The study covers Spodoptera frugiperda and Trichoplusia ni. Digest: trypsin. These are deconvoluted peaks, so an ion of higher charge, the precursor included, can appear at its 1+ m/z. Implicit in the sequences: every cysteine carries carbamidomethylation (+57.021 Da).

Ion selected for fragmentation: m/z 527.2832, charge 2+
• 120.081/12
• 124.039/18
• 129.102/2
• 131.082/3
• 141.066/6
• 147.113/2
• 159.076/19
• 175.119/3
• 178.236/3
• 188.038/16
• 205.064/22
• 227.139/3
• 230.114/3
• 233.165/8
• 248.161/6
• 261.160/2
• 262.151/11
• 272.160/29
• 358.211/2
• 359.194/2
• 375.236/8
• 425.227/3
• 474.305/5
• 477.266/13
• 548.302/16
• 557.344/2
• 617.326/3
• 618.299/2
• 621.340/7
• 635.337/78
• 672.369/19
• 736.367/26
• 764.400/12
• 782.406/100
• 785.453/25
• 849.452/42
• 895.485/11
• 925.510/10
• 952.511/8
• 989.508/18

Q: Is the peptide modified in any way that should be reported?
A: The answer is no.

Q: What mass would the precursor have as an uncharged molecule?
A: Using (m/z − 1.00728) × 2, the mass is 1052.552 Da.

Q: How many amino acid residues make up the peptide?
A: 10 residues long.

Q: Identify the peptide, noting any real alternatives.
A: TGLFSATQTK, probability 99%

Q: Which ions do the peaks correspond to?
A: 120.081 (Imm-F); 129.102 (y1-18); 131.082 (a2); 141.066 (b2-18); 147.113 (y1); 159.076 (b2); 230.114 (internal-TQ); 233.165 (internal-LF-28); 248.161 (y2); 261.160 (internal-LF); 272.160 (b3); 358.211 (y3-18); 359.194 (y3-17); 477.266 (y4); 548.302 (y5); 617.326 (y6-18); 635.337 (y6); 764.400 (y7-18); 782.406 (y7); 895.485 (y8); 952.511 (y9)

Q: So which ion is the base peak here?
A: The peak at m/z 782.406 is the ion y7, which here means the last 7 residues (FSATQTK), charge 1+.

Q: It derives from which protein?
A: ATP-dependent RNA helicase (SFRICE_009939, A0A2H1VT91, Spodoptera frugiperda), residues 197 to 206; it is shared, with other genes numbering 2.

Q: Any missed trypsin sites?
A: The peptide contains none.